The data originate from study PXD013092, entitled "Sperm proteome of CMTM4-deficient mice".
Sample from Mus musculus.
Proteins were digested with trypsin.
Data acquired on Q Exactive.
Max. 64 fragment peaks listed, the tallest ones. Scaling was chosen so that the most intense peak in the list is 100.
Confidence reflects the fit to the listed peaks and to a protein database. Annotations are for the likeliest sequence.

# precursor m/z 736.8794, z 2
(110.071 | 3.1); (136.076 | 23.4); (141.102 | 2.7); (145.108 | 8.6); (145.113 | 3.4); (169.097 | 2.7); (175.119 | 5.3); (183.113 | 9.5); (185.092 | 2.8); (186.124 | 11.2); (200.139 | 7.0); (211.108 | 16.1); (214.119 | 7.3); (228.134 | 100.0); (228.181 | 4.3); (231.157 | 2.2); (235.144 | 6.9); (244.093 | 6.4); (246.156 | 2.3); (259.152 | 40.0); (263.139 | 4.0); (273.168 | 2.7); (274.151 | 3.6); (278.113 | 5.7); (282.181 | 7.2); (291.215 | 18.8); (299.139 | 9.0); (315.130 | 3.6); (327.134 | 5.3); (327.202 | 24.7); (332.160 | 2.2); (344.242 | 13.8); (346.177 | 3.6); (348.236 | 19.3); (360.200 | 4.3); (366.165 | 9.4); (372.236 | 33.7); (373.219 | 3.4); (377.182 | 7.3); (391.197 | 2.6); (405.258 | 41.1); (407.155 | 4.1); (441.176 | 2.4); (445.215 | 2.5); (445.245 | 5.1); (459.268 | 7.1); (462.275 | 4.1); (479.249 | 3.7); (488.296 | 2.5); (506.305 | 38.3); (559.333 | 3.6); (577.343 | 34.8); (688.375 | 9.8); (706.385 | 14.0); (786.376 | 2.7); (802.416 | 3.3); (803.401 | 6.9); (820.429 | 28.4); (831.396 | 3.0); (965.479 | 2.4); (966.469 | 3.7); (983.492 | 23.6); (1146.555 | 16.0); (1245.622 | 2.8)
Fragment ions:
291.22: y1
348.24: y2
405.26: y3
506.31: y4
577.34: y5
706.39: y6
820.43: y7
983.49: y8
1146.56: y9
1245.62: y10
228.13: b2
327.20: b3
488.30: y4-H2O
559.33: y5-H2O
688.38: y6-H2O
802.42: y7-H2O
803.40: y7-NH3
965.48: y8-H2O
966.47: y8-NH3
211.11: b2-NH3
200.14: a2
186.12: internal NV-CO
214.12: internal NV
235.14: internal VY-CO
244.09: internal NE
263.14: internal VY
278.11: internal YN
299.14: internal YY-CO
315.13: internal NEA
327.13: internal YY
377.18: internal NVY
407.16: internal YNE
441.18: internal YYN
136.08: immonium Y
145.11: whole tag
Top hit: INVYYNEATGGK[iTRAQ4plex]
Certainty: very strong, 99%
Modifications: an iTRAQ 4-plex tag on K12 | Chemical formula: C63[13C]3H101N16[15N]O21 | Matched intensity: 73% | Cleavages seen: 10 of 11 | Source protein: Tubulin beta-4B chain (Tubb4b, P68372) | Protein's organism: Mus musculus